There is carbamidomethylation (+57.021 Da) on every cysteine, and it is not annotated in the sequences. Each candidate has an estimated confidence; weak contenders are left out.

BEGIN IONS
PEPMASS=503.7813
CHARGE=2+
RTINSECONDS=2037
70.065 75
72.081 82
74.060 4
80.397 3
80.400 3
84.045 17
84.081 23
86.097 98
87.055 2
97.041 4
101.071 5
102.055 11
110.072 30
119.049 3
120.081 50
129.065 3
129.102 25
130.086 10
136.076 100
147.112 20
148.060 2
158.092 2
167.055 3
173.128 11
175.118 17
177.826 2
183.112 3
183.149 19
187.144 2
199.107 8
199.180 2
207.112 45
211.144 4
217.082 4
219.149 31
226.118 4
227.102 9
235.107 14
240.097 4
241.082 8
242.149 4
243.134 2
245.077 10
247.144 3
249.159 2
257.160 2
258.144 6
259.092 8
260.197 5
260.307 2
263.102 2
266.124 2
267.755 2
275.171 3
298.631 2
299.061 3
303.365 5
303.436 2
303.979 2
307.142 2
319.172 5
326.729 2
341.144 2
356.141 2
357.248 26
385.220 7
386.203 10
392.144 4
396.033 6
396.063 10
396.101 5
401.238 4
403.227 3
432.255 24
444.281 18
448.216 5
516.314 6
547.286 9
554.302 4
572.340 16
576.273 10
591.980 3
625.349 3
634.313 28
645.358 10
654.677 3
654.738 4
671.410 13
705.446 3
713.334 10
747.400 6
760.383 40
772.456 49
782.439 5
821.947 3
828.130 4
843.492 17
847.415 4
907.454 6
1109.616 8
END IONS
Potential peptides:
1. YATVQSPIK [confident]
PTMs: none | Molecular formula: C46H75N11O14 | Calculated monoisotopic mass: 1005.5495 Da | Share of listed intensity explained: 56% | Bond coverage: 8 of 8 | Protein: Hepatopoietin-A (A0A3Q0KP79) | Species: Schistosoma mansoni | Order taken from the database: none
Annotated peaks:
imm P 70.065
imm V 72.081
imm T 74.060
imm Q-NH3 84.045
imm K-NH3 84.081
imm L/I 86.097
imm Q 101.071
y1-H2O 129.102
y1-NH3 130.086
imm Y 136.076
y1 147.112
internal-PI-CO 183.149
a2 207.112
internal-PI 211.144
b2 235.107
y2 260.197
y3 357.248
y4 444.281
y5 572.340
y6 671.410
y7 772.456
y8 843.492
Further peaks fit a co-eluting peptide: VFDEIQQK (2+, m/z 503.76): b2 247.144, y2 275.171, y3 403.227, y4 516.314, y5 645.358, y6 760.383, y7 907.454

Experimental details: Sampled organism(s): Schistosoma mansoni. Sample conditions: material: esophageal fragment of adult worm; time: adult, 45 days after mouse infection. The peptides result from digestion with trypsin. What were the spectra measured on? Q Exactive HF.